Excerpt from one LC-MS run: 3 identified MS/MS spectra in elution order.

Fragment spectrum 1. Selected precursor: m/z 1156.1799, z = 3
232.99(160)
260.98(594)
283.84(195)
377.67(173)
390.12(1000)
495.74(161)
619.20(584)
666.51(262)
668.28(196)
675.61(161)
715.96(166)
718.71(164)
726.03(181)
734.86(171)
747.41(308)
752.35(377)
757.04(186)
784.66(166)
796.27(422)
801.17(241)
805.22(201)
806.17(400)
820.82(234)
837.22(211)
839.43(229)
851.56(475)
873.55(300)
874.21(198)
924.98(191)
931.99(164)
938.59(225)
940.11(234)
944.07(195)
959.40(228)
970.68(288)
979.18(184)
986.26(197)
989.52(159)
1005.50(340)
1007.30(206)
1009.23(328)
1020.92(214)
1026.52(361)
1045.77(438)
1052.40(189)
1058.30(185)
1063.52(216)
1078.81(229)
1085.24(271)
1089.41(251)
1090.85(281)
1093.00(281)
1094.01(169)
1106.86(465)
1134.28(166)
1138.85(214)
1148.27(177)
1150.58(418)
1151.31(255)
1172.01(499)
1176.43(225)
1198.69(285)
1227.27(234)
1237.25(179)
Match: MEEMDQSQQQQQQQQHQQQQHGEIMLSR
Estimated confidence: 90%
Calculated monoisotopic mass: 3465.5208 Da | Precursor error: -0.9 ppm | From protein: Box A-binding factor (srp, P52172)
Fragment ions:
232.99(160) n/a
260.98(594) b2
283.84(195) n/a
377.67(173) n/a
390.12(1000) b3
495.74(161) n/a
619.20(584) y5
666.51(262) n/a
668.28(196) n/a
675.61(161) n/a
715.96(166) n/a
718.71(164) n/a
726.03(181) n/a
734.86(171) n/a
747.41(308) n/a
752.35(377) n/a
757.04(186) n/a
784.66(166) n/a
796.27(422) n/a
801.17(241) n/a
805.22(201) y7
806.17(400) n/a
820.82(234) n/a
837.22(211) n/a
839.43(229) n/a
851.56(475) y14-18^2+ or b7
873.55(300) n/a
874.21(198) b14^2+
924.98(191) n/a
931.99(164) n/a
938.59(225) b15^2+
940.11(234) n/a
944.07(195) n/a
959.40(228) n/a
970.68(288) n/a
979.18(184) b8
986.26(197) n/a
989.52(159) n/a
1005.50(340) n/a
1007.30(206) b16^2+
1009.23(328) n/a
1020.92(214) n/a
1026.52(361) y25^3+
1045.77(438) n/a
1052.40(189) y17^2+ or y9-18
1058.30(185) n/a
1063.52(216) n/a
1078.81(229) n/a
1085.24(271) n/a
1089.41(251) b9-18
1090.85(281) n/a
1093.00(281) n/a
1094.01(169) n/a
1106.86(465) n/a
1134.28(166) n/a
1138.85(214) n/a
1148.27(177) n/a
1150.58(418) parent-18^3+
1151.31(255) n/a
1172.01(499) n/a
1176.43(225) n/a
1198.69(285) y10
1227.27(234) n/a
1237.25(179) n/a

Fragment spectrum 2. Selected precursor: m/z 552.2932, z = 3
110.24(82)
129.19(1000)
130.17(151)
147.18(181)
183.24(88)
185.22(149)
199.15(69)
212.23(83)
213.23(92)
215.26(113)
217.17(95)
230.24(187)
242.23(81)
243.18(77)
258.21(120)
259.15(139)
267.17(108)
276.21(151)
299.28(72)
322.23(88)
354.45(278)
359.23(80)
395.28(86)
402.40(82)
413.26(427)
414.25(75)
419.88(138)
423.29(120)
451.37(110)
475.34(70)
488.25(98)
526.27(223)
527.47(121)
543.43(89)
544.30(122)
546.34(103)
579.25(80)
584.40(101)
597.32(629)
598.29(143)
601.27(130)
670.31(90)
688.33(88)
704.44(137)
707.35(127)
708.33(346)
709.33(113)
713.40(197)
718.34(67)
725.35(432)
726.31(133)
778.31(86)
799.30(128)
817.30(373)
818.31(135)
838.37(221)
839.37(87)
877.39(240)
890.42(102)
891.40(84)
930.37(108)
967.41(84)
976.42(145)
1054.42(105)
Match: TKEELSELQAIHEK
Estimated confidence: 99%
Calculated monoisotopic mass: 1653.8574 Da | Precursor error: +0.2 ppm | From protein: Protein claret segregational (ncd, P20480)
Fragment ions:
110.24(82) H immonium
129.19(1000) y1-18
130.17(151) n/a
147.18(181) y1
183.24(88) n/a
185.22(149) n/a
199.15(69) n/a
212.23(83) n/a
213.23(92) n/a
215.26(113) n/a
217.17(95) n/a
230.24(187) b2
242.23(81) n/a
243.18(77) n/a
258.21(120) y2-18
259.15(139) y2-17
267.17(108) n/a
276.21(151) y2
299.28(72) y5^2+
322.23(88) n/a
354.45(278) n/a
359.23(80) b3
395.28(86) y3-18
402.40(82) n/a
413.26(427) y3
414.25(75) y3 isotope
419.88(138) y7^2+
423.29(120) n/a
451.37(110) n/a
475.34(70) y8-18^2+
488.25(98) b4
526.27(223) y4
527.47(121) n/a
543.43(89) n/a
544.30(122) n/a
546.34(103) parent-18^3+
579.25(80) y5-18
584.40(101) y10^2+ or b5-17
597.32(629) y5
598.29(143) y5 isotope
601.27(130) b5
670.31(90) b6-18
688.33(88) b6
704.44(137) n/a
707.35(127) y6-18
708.33(346) y6-17
709.33(113) y6-17 isotope
713.40(197) y12^2+
718.34(67) n/a
725.35(432) y6
726.31(133) y6 isotope
778.31(86) n/a
799.30(128) n/a
817.30(373) b7
818.31(135) b7 isotope
838.37(221) y7
839.37(87) y7 isotope
877.39(240) n/a
890.42(102) n/a
891.40(84) n/a
930.37(108) b8
967.41(84) y8
976.42(145) n/a
1054.42(105) y9

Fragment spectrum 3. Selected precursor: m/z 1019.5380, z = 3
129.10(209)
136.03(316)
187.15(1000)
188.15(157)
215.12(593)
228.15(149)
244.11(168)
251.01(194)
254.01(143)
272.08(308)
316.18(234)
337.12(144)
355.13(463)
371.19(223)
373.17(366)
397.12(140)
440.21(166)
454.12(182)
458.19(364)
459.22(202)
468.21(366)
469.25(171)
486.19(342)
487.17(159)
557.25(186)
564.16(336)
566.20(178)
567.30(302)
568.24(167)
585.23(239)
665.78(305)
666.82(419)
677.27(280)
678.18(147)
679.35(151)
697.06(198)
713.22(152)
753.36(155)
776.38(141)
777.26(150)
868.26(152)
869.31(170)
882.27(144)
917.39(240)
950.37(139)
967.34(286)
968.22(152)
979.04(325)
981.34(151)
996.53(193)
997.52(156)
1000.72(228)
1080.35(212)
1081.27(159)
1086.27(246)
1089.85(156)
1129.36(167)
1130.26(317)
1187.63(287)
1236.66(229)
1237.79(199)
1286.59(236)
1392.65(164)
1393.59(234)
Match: TLTGIVVDSGDGVTHVIPVAEGYVIGSC[+57.0215]IK
Estimated confidence: 90%
Calculated monoisotopic mass: 3055.5900 Da | Precursor error: +0.7 ppm | From protein: Actin-related protein 3 (Arp3, P32392)
Fragment ions:
129.10(209) y1-18
136.03(316) Y immonium
187.15(1000) a2
188.15(157) n/a
215.12(593) b2
228.15(149) n/a
244.11(168) n/a
251.01(194) n/a
254.01(143) y4^2+
272.08(308) n/a
316.18(234) b3
337.12(144) n/a
355.13(463) b4-18
371.19(223) n/a
373.17(366) b4
397.12(140) n/a
440.21(166) n/a
454.12(182) n/a
458.19(364) a5
459.22(202) n/a
468.21(366) b5-18
469.25(171) n/a
486.19(342) b5
487.17(159) n/a
557.25(186) a6
564.16(336) y5
566.20(178) n/a
567.30(302) b6-18
568.24(167) n/a
585.23(239) b6
665.78(305) n/a
666.82(419) n/a
677.27(280) y6
678.18(147) y6 isotope
679.35(151) n/a
697.06(198) y13^2+
713.22(152) n/a
753.36(155) y14^2+ or y22^3+
776.38(141) y7
777.26(150) n/a
868.26(152) n/a
869.31(170) n/a
882.27(144) n/a
917.39(240) n/a
950.37(139) n/a
967.34(286) n/a
968.22(152) n/a
979.04(325) n/a
981.34(151) n/a
996.53(193) y9
997.52(156) y9 isotope
1000.72(228) n/a
1080.35(212) n/a
1081.27(159) n/a
1086.27(246) y21^2+
1089.85(156) n/a
1129.36(167) y22^2+
1130.26(317) n/a
1187.63(287) n/a
1236.66(229) y24^2+
1237.79(199) n/a
1286.59(236) y25^2+
1392.65(164) y13
1393.59(234) n/a

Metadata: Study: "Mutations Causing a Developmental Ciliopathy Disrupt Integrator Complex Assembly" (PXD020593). Species in the dataset: Drosophila melanogaster and Homo sapiens. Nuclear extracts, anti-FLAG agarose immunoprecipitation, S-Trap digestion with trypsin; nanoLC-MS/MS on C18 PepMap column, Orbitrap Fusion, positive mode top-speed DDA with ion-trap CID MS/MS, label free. Sample conditions: strain: S2. Protease used: trypsin. MS used: Orbitrap Fusion. Fragments were measured at unit resolution, so match them within 0.5 m/z.